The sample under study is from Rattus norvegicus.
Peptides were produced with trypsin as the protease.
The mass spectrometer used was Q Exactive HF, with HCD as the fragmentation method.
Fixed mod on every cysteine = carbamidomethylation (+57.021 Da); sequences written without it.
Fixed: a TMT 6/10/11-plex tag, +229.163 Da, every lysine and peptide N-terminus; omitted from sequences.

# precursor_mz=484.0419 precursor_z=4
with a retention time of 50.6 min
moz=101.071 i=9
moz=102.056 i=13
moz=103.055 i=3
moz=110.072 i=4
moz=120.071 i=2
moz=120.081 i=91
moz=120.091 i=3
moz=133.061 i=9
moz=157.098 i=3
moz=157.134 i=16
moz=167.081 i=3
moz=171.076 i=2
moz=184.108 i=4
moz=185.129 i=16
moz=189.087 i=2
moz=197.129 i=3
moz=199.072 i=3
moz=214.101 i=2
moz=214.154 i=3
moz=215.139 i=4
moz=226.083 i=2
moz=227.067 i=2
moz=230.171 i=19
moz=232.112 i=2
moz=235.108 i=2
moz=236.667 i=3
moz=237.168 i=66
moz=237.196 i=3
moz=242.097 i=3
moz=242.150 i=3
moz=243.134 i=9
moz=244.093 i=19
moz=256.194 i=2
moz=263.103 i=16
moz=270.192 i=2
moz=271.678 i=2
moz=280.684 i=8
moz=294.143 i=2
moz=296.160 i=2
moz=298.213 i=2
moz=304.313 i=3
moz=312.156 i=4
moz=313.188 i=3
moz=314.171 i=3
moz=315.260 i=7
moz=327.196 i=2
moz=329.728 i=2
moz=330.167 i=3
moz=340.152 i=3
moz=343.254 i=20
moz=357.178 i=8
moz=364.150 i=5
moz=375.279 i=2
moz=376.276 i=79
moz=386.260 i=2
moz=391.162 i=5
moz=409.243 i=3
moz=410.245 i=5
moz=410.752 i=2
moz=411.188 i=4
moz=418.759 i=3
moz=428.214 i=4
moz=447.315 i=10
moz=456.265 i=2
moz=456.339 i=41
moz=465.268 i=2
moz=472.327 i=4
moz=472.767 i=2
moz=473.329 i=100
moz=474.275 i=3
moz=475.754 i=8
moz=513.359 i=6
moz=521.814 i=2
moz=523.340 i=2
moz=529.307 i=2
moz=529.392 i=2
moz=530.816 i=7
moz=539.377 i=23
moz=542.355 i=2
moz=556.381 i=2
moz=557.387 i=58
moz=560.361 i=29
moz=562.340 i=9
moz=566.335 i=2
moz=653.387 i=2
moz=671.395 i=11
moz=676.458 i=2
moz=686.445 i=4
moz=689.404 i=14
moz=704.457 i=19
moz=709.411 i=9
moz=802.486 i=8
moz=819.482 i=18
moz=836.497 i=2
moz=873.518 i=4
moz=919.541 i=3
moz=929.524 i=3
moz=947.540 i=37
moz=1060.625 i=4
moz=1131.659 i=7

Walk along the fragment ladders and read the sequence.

The precursor ion at m/z 484.0419 carries charge 4+, so its neutral mass is 1932.138 Da.

y series (read from the C-terminus; start 19.018, water plus a proton):
y1 376.276: +357.258 = K(+229.16)
y2 473.329: +97.053 = P
y3 560.361: +87.032 = S
y4 689.404: +129.043 = E
y5 802.486: +113.082 = L/I
y6 873.518: +71.032 = A
What remains between the final y ion and the whole peptide (MH+)? 1059.63 = an unread stretch

b series, read from the N-terminus, beginning at a proton (1.007):
b1 343.254: +342.247 = L/I with the terminal +229.16
b2 456.339: +113.085 = L/I
b3 557.387: +101.048 = T
b4 704.457: +147.070 = F
b5 819.482: +115.025 = D
b6 947.540: +128.058 = Q
b7 1060.625: +113.085 = L/I
b8 1131.659: +71.034 = A

The sequence assigned to this spectrum is ILTFDQLALESPK, and its computed mass is 1932.134 Da. The mass differences alone cannot distinguish L from I.

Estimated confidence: confident
Annotation:
473.329 y2
120.081 immonium F
376.276 y1
237.168 y2 2+
557.387 b3
456.339 b2
947.540 b6
560.361 y3
539.377 b3-H2O
343.254 b1
230.171 tag ion
244.093 int DQ
704.457 b4
819.482 b5
263.103 int FD
185.129 int LA
157.134 int LA-CO
689.404 y4
102.056 immonium E
671.395 y4-H2O
243.134 int LE
101.071 immonium Q
280.684 y3 2+
802.486 y5
357.178 int DQL
315.260 a1
1131.659 b8
391.162 int FDQ
364.150 int TFD
312.156 int LES-H2O
428.214 int DQLA
873.518 y6
215.139 int LT
686.445 b4-H2O
1060.625 b7
242.150 int QL
929.524 b6-H2O
313.188 int QLA
214.154 int QL-CO
919.541 a6
197.129 int LT-H2O
330.167 int LES
314.171 int ALE
235.108 int FD-CO
542.355 y3-H2O
676.458 a4
296.160 int ALE-H2O
271.678 y3-H2O 2+
298.213 int LAL
529.392 a3